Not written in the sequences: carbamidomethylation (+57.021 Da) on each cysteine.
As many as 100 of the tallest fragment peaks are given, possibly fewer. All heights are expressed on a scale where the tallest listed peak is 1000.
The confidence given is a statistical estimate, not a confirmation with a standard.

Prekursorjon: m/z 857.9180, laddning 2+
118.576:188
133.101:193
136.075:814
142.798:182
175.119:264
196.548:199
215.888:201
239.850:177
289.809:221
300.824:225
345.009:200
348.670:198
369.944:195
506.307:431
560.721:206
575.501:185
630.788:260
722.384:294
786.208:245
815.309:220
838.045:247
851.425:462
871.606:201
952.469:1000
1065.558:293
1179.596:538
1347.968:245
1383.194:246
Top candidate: AAYTENLTETDAFIR (confidence 99%)
Molecular formula: C75H115N19O27
Explained intensity: 49%
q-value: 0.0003
Measured neutral mass: 1713.821 Da
Fragment annotation: y8 (952.469) | Imm-Y (136.075) | y10 (1179.596) | y7 (851.425) | y4 (506.307) | y6 (722.384) | y9 (1065.558) | y1 (175.119)

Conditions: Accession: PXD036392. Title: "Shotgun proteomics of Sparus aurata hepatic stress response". The sample material stems from Sparus aurata. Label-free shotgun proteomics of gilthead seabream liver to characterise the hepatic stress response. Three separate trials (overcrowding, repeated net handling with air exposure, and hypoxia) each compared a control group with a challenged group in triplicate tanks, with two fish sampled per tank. Conditions of this sample: material: liver; trial: hypoxia; time: 48 h. Digestion protease: trypsin. Measured on Q Exactive.